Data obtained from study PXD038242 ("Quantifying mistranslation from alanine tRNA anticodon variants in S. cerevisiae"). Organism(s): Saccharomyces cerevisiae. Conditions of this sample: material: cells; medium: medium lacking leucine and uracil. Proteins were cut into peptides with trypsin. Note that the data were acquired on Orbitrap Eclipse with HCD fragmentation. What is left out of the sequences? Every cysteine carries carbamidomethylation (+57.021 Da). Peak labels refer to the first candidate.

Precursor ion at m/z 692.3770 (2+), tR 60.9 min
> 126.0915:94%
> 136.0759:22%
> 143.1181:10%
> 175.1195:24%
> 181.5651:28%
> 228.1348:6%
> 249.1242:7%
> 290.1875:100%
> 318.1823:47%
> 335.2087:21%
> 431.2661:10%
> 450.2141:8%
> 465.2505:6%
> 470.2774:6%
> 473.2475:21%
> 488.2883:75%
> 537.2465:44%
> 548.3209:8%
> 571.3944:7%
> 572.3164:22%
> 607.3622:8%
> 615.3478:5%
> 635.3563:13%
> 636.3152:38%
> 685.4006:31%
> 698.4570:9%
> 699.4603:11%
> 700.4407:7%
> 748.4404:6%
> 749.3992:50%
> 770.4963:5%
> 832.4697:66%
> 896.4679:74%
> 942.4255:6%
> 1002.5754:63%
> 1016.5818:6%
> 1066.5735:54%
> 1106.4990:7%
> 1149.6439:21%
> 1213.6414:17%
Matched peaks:
126.0915	immonium K(ac)-NH3
143.1181	a1
175.1195	y1
290.1875	a2
318.1823	b2
431.2661	internal-K[+42.0106]FL
450.2141	y3
465.2505	internal-FK[+42.0106]F
470.2774	b3-H2O
473.2475	y4-CH4SO
488.2883	b3
537.2465	y4
572.3164	y5-CH4SO
607.3622	a4
635.3563	b4
636.3152	y5
685.4006	y6-CH4SO
748.4404	b5
749.3992	y6
832.4697	y7-CH4SO
896.4679	y7
1002.5754	y8-CH4SO
1066.5735	y8
1149.6439	y9-CH4SO
1213.6414	y9
Match: K[+42.0106]FK[+42.0106]FLVSM[+15.9949]QR (0.90)
Elemental formula: C64H102N16O16S
Monoisotopic mass: 1382.7380 Da
Mass error: +1.0 ppm
Measured neutral mass: 1382.739 Da